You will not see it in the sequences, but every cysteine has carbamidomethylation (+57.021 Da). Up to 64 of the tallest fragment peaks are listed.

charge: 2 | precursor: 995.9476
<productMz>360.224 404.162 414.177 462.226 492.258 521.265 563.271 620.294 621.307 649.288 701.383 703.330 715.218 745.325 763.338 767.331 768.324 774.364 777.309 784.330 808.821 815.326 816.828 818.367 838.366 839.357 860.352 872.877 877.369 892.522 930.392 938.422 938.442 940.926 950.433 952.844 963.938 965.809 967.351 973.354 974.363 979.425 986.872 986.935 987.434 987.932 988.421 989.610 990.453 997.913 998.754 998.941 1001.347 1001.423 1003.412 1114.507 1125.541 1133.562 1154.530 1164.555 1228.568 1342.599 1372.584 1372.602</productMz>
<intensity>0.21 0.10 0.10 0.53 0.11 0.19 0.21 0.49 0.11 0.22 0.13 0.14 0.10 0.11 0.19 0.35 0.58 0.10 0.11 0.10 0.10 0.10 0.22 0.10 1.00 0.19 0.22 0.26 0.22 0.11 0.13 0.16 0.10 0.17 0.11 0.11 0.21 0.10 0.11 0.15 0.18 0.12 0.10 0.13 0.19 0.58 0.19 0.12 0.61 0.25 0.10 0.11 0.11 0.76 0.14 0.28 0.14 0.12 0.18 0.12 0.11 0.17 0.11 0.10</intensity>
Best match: VFICENNLYAM[Oxidation]GTSAER
Probability correct: 99%
Alternatives: none found
Modifications: oxidation on M11
Formula: C84H131N23O29S2
Monoisotopic mass: 1989.8924 Da
Precursor mass error: -5.9 ppm
Explained intensity: 51%
Bonds covered: 11 of 16
Order not fixed by the main ion series: V1-F2, C4-E5, S14-R17
Peak assignments: 838.37: y8; 1001.42: y9; 990.45: b8; 462.23: y4; 620.29: y6; 767.33: y7; 1114.51: y10; 872.88: y15^2; 860.35: b7-NH3; 877.37: b7; 649.29: b5; 360.22: b3; 563.27: y5; 987.43: parent-NH3^2; 763.34: b6; 1342.60: y12; 703.33: y7-CH4SO; 986.94: parent-H2O^2; 1164.56: y11-CH4SO; 745.33: b6-H2O; 1228.57: y11; 774.36: y8-CH4SO

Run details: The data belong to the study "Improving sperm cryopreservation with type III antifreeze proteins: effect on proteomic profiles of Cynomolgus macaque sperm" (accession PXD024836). Experimental condition: organism: Macaca fascicularis; material: sperm. The peptides come from proteins digested with trypsin. The mass spectrometer used for acquisition was timsTOF Pro.